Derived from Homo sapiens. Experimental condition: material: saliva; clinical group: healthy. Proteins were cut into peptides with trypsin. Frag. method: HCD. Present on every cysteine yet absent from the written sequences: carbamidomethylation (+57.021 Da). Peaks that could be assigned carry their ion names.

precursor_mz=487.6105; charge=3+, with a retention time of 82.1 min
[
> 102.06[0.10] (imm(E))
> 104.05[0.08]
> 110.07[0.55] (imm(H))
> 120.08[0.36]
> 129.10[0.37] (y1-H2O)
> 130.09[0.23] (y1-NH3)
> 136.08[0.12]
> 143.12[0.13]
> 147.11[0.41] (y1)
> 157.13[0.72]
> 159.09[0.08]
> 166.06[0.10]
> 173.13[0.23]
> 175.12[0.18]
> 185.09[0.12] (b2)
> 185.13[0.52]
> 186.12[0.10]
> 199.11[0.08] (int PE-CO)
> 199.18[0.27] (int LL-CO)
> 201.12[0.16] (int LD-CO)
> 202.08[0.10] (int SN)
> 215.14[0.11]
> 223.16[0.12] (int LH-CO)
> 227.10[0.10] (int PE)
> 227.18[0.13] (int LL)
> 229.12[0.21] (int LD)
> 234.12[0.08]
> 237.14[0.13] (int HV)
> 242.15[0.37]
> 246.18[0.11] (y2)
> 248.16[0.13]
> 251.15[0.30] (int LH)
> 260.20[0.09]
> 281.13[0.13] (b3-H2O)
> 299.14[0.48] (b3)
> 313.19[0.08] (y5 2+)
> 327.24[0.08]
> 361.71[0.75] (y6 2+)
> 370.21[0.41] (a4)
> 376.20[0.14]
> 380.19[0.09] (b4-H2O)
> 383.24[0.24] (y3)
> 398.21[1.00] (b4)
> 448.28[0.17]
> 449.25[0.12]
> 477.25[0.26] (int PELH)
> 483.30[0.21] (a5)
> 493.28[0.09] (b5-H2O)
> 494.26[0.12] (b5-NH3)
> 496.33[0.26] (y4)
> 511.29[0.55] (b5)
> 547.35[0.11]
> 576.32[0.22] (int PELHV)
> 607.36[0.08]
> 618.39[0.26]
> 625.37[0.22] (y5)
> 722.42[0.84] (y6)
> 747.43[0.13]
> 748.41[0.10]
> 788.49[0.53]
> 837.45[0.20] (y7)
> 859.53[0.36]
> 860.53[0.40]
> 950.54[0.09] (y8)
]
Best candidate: PSNVLLDPELHVK (prob. 0.99)
Molecular formula: C66H109N17O20 | Calculated mass: 1459.8035 Da | Precursor error: +4.2 ppm | Matched intensity: 62% | Backbone bonds with an ion: 11 of 12 | Protein match: Receptor-interacting serine/threonine-protein kinase 3 (RIPK3, Q9Y572) | Measured neutral mass: 1459.810 Da | Residues whose order the peaks leave open: P1-S2